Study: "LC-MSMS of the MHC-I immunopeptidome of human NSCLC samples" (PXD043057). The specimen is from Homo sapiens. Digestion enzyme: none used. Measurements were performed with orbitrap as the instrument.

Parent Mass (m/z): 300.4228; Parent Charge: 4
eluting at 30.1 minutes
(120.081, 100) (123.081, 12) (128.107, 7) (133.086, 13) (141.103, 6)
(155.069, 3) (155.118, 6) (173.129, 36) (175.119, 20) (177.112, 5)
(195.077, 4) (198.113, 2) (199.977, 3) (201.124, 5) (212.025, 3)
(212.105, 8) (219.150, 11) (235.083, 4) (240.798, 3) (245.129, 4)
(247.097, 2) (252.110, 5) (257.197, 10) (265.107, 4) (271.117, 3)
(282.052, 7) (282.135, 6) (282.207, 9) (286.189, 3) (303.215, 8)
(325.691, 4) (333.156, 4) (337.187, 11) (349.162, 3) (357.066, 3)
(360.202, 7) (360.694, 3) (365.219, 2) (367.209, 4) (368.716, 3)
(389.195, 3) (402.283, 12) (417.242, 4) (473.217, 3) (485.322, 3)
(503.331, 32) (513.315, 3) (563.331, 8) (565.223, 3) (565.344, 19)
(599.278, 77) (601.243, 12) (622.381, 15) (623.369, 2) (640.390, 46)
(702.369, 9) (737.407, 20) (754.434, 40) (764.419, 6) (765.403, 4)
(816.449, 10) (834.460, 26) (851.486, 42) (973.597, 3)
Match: TVFPNHTVKR
How sure: secure, 99%
Formula: C54H87N17O14 | Calculated mass: 1197.6618 Da | Error: +0.2 ppm | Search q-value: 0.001 | Protein: AT-rich interactive domain-containing protein 2 (ARID2, Q68CP9) | Location: 573-582 | Taxon: Homo sapiens | Residues the ladder does not order: T1-V2
Peak assignments: Imm-F = 120.081, a2 = 173.129, y1 = 175.119, b2 = 201.124, PN internal = 212.105, FP internal = 245.129, NH internal = 252.110, y2-17 = 286.189, y2 = 303.215, PNH internal = 349.162, y6-18^2 = 368.716, y3 = 402.283, y7-18^2 = 417.242, y4-18 = 485.322, y4 = 503.331, y5-18 = 622.381, y5-17 = 623.369, y5 = 640.390, y6-17 = 737.407, y6 = 754.434, y7-17 = 834.460, y7 = 851.486